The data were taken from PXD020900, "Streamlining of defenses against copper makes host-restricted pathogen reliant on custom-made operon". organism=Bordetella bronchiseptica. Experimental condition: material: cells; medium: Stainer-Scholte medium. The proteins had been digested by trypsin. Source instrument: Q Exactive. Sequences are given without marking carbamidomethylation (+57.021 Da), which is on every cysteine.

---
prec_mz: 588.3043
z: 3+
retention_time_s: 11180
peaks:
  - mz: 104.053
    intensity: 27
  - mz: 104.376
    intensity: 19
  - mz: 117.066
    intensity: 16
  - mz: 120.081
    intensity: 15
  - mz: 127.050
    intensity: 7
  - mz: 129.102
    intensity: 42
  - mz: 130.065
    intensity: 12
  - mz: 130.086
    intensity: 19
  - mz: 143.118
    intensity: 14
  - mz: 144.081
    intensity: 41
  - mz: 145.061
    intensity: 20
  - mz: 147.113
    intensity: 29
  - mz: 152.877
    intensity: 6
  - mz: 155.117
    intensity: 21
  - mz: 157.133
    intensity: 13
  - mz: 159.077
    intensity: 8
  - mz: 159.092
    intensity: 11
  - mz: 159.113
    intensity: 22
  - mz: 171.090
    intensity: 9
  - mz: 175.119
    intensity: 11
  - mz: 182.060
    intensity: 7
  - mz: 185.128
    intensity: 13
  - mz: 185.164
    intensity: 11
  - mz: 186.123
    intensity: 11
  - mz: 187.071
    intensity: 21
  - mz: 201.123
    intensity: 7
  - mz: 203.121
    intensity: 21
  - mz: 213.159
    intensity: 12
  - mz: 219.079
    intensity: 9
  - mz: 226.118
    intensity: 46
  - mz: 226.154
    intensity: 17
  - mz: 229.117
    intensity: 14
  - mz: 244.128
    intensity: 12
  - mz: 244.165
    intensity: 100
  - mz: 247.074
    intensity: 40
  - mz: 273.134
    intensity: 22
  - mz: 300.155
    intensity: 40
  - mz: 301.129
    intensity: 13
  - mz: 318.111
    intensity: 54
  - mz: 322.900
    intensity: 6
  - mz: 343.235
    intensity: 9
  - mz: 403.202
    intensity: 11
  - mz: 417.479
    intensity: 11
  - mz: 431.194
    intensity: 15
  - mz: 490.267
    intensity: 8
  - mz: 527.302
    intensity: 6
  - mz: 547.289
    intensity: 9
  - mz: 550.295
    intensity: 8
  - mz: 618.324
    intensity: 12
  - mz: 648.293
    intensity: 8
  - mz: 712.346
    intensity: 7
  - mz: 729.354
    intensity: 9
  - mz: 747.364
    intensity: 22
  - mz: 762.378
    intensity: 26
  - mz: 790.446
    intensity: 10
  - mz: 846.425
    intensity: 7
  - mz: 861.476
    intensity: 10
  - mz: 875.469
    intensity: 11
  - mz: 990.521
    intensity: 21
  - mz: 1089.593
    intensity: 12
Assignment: GSVMDALVEAGKFDVPK
Confidence in the match: confident, 99%
Other contenders: none found
Modifications: none | Bonds covered: 9 of 16 | Protein: Trigger factor (tig, Q7WK84) | Organism: Bordetella bronchiseptica | Neutral mass: 1761.891 Da | Residues whose order the peaks leave open: G1-S2, M4-L7, G11-D14
Fragment assignments:
  147.11 y1
  244.17 y2
  343.24 y3
  790.45 y7
  861.48 y8
  990.52 y9
  1089.59 y10
  145.06 b2
  244.13 b3
  129.10 y1-H2O
  130.09 y1-NH3
  226.15 y2-H2O
  127.05 b2-H2O
  226.12 b3-H2O
  117.07 a2
  300.16 int(DAL)
  318.11 int(MDA)
  431.19 int(MDAL)
  490.27 int(KFDV)
  104.05 imm M
  120.08 imm F